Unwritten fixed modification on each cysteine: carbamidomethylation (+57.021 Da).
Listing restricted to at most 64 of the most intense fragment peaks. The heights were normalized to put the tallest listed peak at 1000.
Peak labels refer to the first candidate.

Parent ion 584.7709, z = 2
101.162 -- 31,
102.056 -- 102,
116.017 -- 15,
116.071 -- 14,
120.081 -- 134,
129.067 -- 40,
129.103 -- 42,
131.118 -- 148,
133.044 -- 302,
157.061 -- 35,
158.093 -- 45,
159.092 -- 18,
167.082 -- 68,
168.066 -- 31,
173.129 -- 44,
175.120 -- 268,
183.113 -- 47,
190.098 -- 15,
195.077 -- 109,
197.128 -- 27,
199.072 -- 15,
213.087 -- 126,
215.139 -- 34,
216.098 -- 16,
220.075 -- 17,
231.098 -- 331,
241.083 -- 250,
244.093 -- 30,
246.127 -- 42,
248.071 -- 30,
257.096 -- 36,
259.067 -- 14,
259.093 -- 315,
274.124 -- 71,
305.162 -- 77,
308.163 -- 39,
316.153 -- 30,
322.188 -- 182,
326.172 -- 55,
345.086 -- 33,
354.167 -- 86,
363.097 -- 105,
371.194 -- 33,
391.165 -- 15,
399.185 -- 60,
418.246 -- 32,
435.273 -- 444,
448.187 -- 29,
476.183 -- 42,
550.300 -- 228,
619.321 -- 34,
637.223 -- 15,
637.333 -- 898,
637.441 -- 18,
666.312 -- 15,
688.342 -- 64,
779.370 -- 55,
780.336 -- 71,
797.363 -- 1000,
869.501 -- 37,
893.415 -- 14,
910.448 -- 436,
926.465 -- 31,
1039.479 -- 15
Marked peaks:
y1	175.120
y2	322.188
y3	435.273
y4	550.300
y5	637.333
y6	797.363
y6++	399.185
y7	910.448
b2	259.093
y1-NH3	158.093
y2-NH3	305.162
y3-NH3	418.246
y5-H2O	619.321
y6-NH3	780.336
y7-NH3	893.415
b2-H2O	241.083
b3-H2O	354.167
a1	102.056
a2	231.098
int(CS-CO)	220.075
int(LC-CO)	246.127
int(CS)	248.071
int(LC)	274.124
int(SDL)	316.153
int(CSD-H2O)	345.086
int(CSD)	363.097
int(LCSD)	476.183
immonium F	120.081
immonium C(cam)	133.044
Assignment: EELCSDLFR
Assignment confidence: firm
Molecular formula: C49H77N13O18S; Theoretical neutral mass: 1167.5230 Da; Error: +3.6 ppm; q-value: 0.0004; Neutral mass: 1167.527 Da; Specificity: one end was not made by the enzyme; Order not fixed by the main ion series: none

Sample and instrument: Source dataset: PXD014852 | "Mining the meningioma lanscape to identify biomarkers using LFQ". Sample species: Homo sapiens. Conditions of this sample: material: brain tumor tissue; clinical group: meningioma. Proteolytic enzyme: trypsin. Run on Q Exactive, fragmented with HCD.